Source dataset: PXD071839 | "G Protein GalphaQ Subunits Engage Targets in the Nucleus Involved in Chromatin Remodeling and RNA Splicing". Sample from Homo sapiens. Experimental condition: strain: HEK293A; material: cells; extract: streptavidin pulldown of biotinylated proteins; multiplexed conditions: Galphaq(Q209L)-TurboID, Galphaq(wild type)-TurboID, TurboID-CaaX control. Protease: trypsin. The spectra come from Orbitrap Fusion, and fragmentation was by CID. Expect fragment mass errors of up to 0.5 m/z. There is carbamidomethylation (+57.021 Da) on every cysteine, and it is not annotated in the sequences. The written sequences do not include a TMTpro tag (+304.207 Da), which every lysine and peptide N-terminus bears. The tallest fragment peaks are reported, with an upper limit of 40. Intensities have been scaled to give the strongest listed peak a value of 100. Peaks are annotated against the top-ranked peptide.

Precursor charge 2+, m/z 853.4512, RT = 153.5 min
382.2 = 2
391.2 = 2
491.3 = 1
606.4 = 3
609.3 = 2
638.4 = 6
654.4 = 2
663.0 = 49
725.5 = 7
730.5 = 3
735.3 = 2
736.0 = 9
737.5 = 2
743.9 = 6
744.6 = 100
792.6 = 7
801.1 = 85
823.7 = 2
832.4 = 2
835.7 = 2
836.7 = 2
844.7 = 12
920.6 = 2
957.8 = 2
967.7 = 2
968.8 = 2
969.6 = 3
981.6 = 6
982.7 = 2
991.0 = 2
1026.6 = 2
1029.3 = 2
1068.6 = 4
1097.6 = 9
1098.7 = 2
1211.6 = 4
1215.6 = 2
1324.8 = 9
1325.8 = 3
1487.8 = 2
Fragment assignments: 382.2 (y3 +YLS); 609.3 (y5 +NL); 981.6 (y9); 1068.6 (y10 +S); 1215.6 (y11 +F); 491.3 (b1 +W); 638.4 (b2 +F); 725.5 (b3 +S); 969.6 (b5 +PF); 1026.6 (b6 +G); 1097.6 (b7 +A); 1211.6 (b8 +N); 1324.8 (b9 +L); 1487.8 (b10 +Y); 844.7 (prec-H2O^2); 982.7 (y9 isotope); 1098.7 (b7 isotope); 1325.8 (b9 isotope)
Likeliest peptide: WFSPFGANLYLS [0.99]
Formula: C78[13C]7H117N15[15N]2O20
Calculated mass: 1704.8836 Da
Error: +2.5 ppm
Bond coverage: 9 of 11
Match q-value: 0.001
Taxon: Escherichia coli
Measured neutral mass: 1704.888 Da